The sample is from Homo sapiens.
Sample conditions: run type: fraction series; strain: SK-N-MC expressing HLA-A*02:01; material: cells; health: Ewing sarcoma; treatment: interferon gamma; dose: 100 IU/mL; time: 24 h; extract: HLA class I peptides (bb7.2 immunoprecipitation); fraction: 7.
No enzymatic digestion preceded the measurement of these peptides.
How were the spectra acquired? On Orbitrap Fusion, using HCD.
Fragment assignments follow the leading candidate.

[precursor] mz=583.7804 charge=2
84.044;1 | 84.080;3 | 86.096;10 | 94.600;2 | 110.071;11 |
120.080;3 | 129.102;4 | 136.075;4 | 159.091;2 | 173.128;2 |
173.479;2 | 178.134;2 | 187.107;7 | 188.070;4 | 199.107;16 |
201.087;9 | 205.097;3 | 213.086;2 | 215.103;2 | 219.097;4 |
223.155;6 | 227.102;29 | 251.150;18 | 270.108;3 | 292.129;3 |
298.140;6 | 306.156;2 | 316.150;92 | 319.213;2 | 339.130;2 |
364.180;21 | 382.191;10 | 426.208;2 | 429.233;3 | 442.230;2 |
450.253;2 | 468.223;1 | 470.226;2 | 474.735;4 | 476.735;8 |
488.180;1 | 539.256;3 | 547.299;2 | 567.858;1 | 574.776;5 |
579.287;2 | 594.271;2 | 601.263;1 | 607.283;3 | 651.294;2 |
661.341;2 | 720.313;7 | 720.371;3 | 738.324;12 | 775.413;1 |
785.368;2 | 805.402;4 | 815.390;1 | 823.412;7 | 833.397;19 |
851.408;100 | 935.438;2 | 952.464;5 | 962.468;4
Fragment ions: y2 219.097, y3 316.150, y4 429.233, y8 785.368, b2 251.150, b3 382.191, b5 594.271, b6 651.294, b7 738.324, b8 851.408, b8²⁺ 426.208, b9²⁺ 474.735, b10²⁺ 539.256, y2-H2O 201.087, y3-H2O 298.140, b3-H2O 364.180, b7-H2O 720.313, b8-H2O 833.397, a2 223.155, a8 823.412, precursor-H2O²⁺ 574.776, internal PE-CO 199.107, internal PD 213.086, internal PE 227.102, internal PDG 270.108, internal PDGSL 470.226, Imm-E-H2O 84.044, Imm-L/I 86.096, Imm-H 110.071
Best match: HLMPDGSLPEA (prob. 99%)
Formula: C50H79N13O17S
Theoretical neutral mass: 1165.5438 Da
Share of listed intensity explained: 82%
Taxon: Homo sapiens
Neutral mass: 1165.546 Da
Residues whose order the peaks leave open: H1-L2, P4-D5